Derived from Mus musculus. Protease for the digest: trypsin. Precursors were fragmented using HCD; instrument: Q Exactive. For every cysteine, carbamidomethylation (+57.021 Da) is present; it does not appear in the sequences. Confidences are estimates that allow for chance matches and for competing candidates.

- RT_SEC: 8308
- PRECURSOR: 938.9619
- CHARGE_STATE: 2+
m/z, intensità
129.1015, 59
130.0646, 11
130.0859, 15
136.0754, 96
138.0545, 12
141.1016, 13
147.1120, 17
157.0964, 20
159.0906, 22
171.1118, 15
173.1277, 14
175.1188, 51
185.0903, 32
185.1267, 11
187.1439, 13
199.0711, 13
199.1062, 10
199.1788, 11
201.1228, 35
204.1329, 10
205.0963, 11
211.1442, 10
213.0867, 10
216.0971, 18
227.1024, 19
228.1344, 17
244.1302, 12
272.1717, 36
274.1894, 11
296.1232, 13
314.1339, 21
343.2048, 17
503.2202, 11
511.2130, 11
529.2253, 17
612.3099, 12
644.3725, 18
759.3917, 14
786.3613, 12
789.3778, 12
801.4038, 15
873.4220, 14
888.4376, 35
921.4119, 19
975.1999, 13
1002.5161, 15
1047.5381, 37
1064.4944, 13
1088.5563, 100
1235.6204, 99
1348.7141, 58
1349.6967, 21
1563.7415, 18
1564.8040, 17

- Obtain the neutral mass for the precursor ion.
  Multiplying (m/z − 1.00728) by 2 gives a neutral mass of 1875.909 Da.

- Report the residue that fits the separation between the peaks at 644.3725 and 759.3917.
  The separation is 115.0192, consistent with aspartate (D) at residue mass 115.0269.

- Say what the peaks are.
  157.0964: a2 | 173.1277: int. SI-CO | 175.1188: y1 | 185.0903: b2 | 199.1062: int. PE-CO | 201.1228: int. SI | 216.0971: int. SQ | 227.1024: int. PE | 274.1894: y2 | 296.1232: b3-H2O | 314.1339: b3 | 511.2130: b5-H2O | 529.2253: b5 | 644.3725: y5 | 759.3917: y6 | 789.3778: b7 | 888.4376: y7 | 1088.5563: y9 | 1235.6204: y10 | 1348.7141: y11

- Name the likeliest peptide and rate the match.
  SPESQLFSIEDIQEVR
How sure: 90%

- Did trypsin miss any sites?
  Missed cleavages: none.